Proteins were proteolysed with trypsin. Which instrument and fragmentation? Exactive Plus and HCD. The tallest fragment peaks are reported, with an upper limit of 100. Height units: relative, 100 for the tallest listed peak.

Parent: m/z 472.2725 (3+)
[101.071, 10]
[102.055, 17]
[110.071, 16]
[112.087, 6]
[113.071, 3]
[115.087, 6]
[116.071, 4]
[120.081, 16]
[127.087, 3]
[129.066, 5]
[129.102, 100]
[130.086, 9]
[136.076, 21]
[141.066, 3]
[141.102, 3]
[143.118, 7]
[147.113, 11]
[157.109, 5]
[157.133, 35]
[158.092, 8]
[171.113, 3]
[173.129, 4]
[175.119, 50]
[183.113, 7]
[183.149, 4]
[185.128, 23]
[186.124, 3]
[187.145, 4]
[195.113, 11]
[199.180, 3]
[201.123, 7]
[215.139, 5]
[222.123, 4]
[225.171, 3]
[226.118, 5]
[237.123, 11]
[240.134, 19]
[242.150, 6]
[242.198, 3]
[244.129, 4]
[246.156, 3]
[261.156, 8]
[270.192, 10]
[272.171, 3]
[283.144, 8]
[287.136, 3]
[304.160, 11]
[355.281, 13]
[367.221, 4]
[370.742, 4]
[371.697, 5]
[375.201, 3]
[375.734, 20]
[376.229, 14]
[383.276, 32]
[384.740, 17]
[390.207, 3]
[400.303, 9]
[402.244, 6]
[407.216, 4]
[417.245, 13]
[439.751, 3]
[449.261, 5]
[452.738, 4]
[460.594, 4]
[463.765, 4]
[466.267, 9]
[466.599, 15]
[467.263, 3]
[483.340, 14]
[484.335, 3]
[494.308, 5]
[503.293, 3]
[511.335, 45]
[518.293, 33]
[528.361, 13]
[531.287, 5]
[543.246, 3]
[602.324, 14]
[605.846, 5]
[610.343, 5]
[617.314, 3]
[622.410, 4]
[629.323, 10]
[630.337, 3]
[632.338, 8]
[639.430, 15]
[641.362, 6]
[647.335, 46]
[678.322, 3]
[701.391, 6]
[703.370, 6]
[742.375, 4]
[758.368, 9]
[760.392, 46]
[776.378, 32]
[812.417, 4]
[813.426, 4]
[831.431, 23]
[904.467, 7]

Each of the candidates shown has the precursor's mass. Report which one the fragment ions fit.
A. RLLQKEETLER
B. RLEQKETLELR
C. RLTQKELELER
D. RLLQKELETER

The answer is A. Matched b and y ions per candidate: 14 for A, 3 for B, 5 for C and 11 for D.

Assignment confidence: 0.99
Assignments: 175.119 = y1; 304.160 = y2; 417.245 = y3; 518.293 = y4; 647.335 = y5; 776.378 = y6; 904.467 = y7; 452.738 = y7^2; 270.192 = b2; 383.276 = b3; 511.335 = b4; 639.430 = b5; 384.740 = b6^2; 449.261 = b7^2; 157.109 = y1-18; 158.092 = y1-17; 287.136 = y2-17; 629.323 = y5-18; 758.368 = y6-18; 127.087 = b2-17^2; 494.308 = b4-17; 375.734 = b6-18^2; 376.229 = b6-17^2; 242.198 = a2; 355.281 = a3; 483.340 = a4; 466.267 = prec-18^3; 466.599 = prec-17^3; 101.071 = Imm-Q; 102.055 = Imm-E; 112.087 = Imm-R-17